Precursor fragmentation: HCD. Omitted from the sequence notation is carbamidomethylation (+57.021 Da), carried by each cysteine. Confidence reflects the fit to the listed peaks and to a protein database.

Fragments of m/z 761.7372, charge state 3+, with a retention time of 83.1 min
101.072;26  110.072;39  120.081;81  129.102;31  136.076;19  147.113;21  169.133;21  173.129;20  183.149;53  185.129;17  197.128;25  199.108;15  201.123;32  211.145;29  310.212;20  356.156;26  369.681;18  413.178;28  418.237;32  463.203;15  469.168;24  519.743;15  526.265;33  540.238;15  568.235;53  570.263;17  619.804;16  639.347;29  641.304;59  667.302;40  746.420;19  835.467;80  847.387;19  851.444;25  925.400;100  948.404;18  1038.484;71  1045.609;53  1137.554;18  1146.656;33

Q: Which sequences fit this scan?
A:
* TDDHVVSGNLVTPLPVILGHEA - 0.99

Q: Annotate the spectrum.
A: 110.072: imm(H), 169.133: int PV-CO, 173.129: int VT-CO, 183.149: int PL-CO, 197.128: int PV, 199.108: int TP, 201.123: int VT, 211.145: int PL, 310.212: int LPV, 356.156: y3, 413.178: y4, 418.237: y8++, 463.203: b9++, 469.168: b4, 519.743: b10++, 526.265: y5, 540.238: a5, 568.235: b5, 619.804: b12++, 639.347: y6, 667.302: b6, 835.467: y8, 925.400: b9, 1038.484: b10, 1045.609: y10, 1137.554: b11, 1146.656: y11